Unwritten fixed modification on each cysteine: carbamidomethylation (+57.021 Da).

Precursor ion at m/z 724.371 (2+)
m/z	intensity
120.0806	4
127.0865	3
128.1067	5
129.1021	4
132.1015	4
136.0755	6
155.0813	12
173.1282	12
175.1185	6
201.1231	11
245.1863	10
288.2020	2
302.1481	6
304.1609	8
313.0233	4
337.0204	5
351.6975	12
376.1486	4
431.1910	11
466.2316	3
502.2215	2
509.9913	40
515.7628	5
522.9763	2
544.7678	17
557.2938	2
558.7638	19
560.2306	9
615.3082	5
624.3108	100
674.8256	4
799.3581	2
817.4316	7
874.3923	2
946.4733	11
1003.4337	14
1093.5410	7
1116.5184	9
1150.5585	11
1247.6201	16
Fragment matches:
  132.1015 y1 +L
  245.1863 y2 +L
  817.4316 y7
  946.4733 y8 +E
  1093.5410 y9 +F
  1150.5585 y10 +G
  1247.6201 y11 +P
  624.3108 y11(2+)
  674.8256 y12(2+) +T
  201.1231 b2 +VT
  615.3082 y11-18(2+)
  173.1282 a2
  127.0865 int PG-28
  155.0813 int PG
  302.1481 int PGF
  431.1910 int PGFE
  560.2306 int PGFEE
  120.0806 imm F
Rank 1: VTPGFEEKEGELL
P(correct): 99%
Elemental formula: C65H102N14O23 | Calculated monoisotopic mass: 1446.7242 Da | Matched intensity: 58% | Neutral mass: 1446.727 Da | Residues the ladder does not order: E7-E11

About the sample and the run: Material from Homo sapiens was analysed. Ion dissociation was performed by HCD.